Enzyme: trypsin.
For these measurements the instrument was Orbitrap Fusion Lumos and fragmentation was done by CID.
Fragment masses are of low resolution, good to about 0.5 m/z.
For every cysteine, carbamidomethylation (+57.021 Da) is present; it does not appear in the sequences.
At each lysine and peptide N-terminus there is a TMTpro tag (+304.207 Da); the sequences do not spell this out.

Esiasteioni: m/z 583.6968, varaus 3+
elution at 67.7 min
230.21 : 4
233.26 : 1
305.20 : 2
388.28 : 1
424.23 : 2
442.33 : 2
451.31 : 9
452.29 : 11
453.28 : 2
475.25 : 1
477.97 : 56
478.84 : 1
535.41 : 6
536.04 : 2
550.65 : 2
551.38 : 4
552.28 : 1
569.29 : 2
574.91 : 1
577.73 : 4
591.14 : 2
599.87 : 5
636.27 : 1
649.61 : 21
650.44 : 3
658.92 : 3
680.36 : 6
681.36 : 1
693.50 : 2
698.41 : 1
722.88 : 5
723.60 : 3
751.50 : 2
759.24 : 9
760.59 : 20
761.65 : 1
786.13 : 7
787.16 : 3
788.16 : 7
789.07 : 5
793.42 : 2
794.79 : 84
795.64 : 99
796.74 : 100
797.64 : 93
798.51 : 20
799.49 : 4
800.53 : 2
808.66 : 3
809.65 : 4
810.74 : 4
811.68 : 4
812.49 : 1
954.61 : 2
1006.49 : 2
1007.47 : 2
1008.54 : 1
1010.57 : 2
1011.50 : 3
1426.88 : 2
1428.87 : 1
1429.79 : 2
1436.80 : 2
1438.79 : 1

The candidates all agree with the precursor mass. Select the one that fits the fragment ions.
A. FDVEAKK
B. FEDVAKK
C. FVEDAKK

C, that is, FVEDAKK.

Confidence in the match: near certain
Fragment ions: 477.97 y3++, 649.61 y6++, 452.29 b1, 451.31 y1, 535.41 y4++, 680.36 b3, 599.87 y5++, 551.38 b2, 577.73 precursor-H2O+++, 442.33 y2++, 424.23 a1, 954.61 y3, 453.28 b1 13C, 681.36 b3 13C, 552.28 b2 13C